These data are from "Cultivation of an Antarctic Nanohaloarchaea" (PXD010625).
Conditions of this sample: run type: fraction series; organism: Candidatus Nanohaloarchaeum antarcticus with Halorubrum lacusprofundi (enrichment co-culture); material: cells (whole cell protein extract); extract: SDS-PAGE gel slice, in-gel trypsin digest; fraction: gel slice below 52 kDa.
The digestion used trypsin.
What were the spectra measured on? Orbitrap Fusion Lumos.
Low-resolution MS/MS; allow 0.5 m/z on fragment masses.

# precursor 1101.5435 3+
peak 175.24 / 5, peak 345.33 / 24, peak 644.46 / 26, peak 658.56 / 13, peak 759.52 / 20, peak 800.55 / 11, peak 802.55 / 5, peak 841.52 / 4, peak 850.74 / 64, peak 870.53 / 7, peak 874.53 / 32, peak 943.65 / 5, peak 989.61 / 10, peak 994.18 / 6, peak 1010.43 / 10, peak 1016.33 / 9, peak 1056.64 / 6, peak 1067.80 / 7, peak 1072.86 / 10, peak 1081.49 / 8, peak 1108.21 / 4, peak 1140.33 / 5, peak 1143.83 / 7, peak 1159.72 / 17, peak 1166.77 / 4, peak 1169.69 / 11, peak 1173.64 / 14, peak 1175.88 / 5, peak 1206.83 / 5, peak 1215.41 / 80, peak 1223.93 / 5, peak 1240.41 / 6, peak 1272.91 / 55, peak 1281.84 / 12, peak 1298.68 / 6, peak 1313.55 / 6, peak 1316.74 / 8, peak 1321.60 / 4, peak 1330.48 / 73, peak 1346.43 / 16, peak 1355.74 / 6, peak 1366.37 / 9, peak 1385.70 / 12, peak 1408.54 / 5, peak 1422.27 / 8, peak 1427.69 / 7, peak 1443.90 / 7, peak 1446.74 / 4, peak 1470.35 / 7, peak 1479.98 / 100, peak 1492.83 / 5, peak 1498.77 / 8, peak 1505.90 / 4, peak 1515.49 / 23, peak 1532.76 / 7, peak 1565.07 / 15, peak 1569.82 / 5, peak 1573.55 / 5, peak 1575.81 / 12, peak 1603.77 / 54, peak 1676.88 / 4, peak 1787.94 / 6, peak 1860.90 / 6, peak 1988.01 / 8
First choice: GSLPTREELDAFTADLAAERAVDDDALDAVR 99%
Formula: C139H224N40O53; Intensity explained: 78%; Bond coverage: 19 of 30
Annotated peaks: 1479.98 (b28++), 1215.41 (b23++), 1330.48 (b25++), 850.74 (y16++), 1272.91 (b24++), 1603.77 (b15), 874.53 (y8), 644.46 (y6), 345.33 (y3), 1515.49 (b29++), 759.52 (y7), 1159.72 (y11), 1346.43 (y25++), 1565.07 (b30++), 658.56 (y12++), 1281.84 (y24++), 1169.69 (b11), 1072.86 (b20++), 989.61 (y9), 1498.77 (y14-NH3), 1988.01 (b19), 1422.27 (b27++), 1316.74 (b12), 870.53 (b8), 1427.69 (y13-NH3), 1067.80 (y20++), 994.18 (y19++), 1787.94 (b17), 1569.82 (y15-NH3), 943.65 (y18++), 175.24 (y1), 802.55 (b15++), 1108.21 (b21++), 841.52 (y16-H2O++)